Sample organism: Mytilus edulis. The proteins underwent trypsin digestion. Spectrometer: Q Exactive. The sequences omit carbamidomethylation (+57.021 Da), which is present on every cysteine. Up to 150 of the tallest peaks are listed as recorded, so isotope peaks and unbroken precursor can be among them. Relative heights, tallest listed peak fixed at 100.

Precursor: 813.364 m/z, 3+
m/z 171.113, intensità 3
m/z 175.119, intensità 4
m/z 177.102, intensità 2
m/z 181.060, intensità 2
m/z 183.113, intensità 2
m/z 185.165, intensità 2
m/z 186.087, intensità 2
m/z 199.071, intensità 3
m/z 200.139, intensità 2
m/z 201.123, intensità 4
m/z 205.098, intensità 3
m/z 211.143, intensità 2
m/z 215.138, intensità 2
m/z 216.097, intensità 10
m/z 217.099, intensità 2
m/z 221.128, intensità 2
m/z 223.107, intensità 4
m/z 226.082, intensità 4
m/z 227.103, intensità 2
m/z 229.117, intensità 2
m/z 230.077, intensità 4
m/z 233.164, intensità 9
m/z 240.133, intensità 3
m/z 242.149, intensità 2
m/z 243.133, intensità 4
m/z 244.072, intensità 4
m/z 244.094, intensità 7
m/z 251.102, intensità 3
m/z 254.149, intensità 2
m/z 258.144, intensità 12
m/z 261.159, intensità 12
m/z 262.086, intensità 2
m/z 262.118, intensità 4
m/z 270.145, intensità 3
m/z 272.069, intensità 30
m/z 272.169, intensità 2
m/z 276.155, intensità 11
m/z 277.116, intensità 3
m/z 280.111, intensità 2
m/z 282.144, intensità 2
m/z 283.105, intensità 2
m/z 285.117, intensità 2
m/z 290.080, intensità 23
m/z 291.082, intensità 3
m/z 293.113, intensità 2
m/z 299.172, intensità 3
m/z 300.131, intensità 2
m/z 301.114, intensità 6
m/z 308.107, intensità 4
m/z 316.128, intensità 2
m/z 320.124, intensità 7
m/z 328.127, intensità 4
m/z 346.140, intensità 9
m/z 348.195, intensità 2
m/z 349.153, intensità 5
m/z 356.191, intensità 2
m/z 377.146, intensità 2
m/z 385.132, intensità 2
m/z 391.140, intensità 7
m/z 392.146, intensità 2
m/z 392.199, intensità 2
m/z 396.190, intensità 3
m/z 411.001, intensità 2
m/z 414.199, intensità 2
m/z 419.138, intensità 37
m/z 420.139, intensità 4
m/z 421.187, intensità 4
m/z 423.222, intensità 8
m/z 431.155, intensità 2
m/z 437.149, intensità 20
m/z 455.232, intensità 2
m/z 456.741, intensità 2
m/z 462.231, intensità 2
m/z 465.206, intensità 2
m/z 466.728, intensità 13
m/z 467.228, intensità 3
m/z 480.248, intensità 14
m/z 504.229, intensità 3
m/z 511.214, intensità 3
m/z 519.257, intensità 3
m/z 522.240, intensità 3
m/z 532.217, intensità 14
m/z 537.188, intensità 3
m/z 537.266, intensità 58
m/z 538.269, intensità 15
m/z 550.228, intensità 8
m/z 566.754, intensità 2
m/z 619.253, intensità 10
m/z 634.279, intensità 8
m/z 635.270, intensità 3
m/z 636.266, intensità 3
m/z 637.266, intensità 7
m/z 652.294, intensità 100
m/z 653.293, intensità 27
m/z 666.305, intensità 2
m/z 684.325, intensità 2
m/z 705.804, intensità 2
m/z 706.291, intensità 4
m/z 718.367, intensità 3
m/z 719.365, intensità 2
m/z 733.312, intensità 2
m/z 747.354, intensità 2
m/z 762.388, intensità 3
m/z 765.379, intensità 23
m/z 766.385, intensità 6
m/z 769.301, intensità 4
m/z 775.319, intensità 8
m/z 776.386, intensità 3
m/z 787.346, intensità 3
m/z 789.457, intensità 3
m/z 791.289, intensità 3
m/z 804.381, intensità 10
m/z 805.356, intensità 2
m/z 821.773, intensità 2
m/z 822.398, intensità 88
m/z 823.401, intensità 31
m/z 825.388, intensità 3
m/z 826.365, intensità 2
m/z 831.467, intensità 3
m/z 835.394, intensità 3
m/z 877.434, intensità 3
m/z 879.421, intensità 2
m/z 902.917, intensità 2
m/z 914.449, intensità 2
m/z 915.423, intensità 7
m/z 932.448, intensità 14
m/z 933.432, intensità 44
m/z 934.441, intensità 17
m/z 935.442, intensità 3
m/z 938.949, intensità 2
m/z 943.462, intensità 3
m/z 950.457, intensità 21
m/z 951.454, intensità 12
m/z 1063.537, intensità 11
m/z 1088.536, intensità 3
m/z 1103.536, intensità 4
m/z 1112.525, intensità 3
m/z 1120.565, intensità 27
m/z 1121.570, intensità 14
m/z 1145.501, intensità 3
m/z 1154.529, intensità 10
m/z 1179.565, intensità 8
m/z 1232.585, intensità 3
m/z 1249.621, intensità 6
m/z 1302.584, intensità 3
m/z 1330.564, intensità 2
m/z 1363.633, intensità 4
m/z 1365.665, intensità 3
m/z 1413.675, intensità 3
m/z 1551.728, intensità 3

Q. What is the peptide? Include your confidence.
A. ECFLSSYSTNEGLQGLDGGFEK [almost certain]

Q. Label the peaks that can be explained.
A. y6 = 652.294; y8 = 822.398; y5 = 537.266; y9-NH3 = 933.432; b3-H2O = 419.138; y8 iso1 = 823.401; b2-H2O = 272.069; y11 = 1120.565; y6 iso1 = 653.293; y7 = 765.379; b2 = 290.080; y9 = 950.457; b3 = 437.149; y9-NH3 iso1 = 934.441; y5 iso1 = 538.269; y9-H2O = 932.448; y11 iso1 = 1121.570; b4-H2O = 532.217; y4 = 480.248; y9-H2O(2+) = 466.728; int FL = 261.159; y9 iso1 = 951.454; y2-H2O = 258.144; y10 = 1063.537; y2 = 276.155; y8-H2O = 804.381; b5-H2O = 619.253; int TN = 216.097; int FL-CO = 233.164; y6-H2O = 634.279; b4 = 550.228; y3 = 423.222; b5 = 637.266; int NE = 244.094; y12 = 1249.621; int NEG = 301.114; y7 iso1 = 766.385; int NE-H2O = 226.082; y13 = 1363.633; b6-H2O = 706.291; int LS = 201.123; int DGG = 230.077; int CFL = 421.187; int CF = 308.107; int GGF = 262.118; int SY-CO = 223.107; y11-NH3 = 1103.536; b3-H2O iso1 = 420.139; int GLQ = 299.172; y9-NH3 iso2 = 935.442; int FE = 277.116; y9-H2O(2+) iso1 = 467.228; y6-NH3 = 635.270; b2 iso1 = 291.082; int SY = 251.102; a4 = 522.240; y12-NH3 = 1232.585; y15 = 1551.728; int GL = 171.113; int GF = 205.098; y5-H2O = 519.257; int DGGF = 377.146; int NEGL = 414.199; int GF-CO = 177.102; y4-H2O = 462.231; int QG = 186.087; int LD = 229.117; int NEG-H2O = 283.105; int GLQG = 356.191; int CF-CO = 280.111; int LQ = 242.149; int LS-H2O = 183.113; a2 = 262.086; int TN iso1 = 217.099

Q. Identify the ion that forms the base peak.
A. Ion y6 is the peak at m/z 652.294: the last 6 residues (DGGFEK), charge 1+.

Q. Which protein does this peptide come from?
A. ATP8 (F8R4Z3), residues 31 to 52.